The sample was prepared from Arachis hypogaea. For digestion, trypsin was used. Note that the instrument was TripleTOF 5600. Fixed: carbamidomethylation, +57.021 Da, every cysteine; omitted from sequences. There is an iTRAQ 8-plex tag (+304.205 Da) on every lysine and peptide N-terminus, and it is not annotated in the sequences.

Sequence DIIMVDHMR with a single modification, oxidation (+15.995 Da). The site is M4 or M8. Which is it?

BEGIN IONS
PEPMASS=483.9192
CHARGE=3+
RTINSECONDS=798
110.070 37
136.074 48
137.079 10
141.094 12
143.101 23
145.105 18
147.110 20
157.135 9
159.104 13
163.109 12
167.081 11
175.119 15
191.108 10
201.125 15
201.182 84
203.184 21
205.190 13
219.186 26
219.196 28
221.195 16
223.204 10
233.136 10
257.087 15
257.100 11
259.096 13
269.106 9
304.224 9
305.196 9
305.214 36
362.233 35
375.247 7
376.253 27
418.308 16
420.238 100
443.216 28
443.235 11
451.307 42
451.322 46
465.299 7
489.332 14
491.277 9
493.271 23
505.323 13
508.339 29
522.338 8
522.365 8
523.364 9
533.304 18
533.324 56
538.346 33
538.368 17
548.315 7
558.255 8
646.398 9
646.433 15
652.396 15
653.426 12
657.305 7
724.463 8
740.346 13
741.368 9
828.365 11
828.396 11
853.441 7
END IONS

Localization to M4 is in line with y3 at 443.216, y4 at 558.255 and y5 at 657.305; localization to M8 is not. Assigned site M4: DIIM(+15.99)VDHMR.

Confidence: 99%
Peak labels:
ion	m/z
immonium H	110.070
y1	175.119
intact tag	305.214
b1	420.238
y3	443.216
a2	505.323
b2	533.324
y4	558.255
b3	646.398
y5	657.305
y6-CH4SO	740.346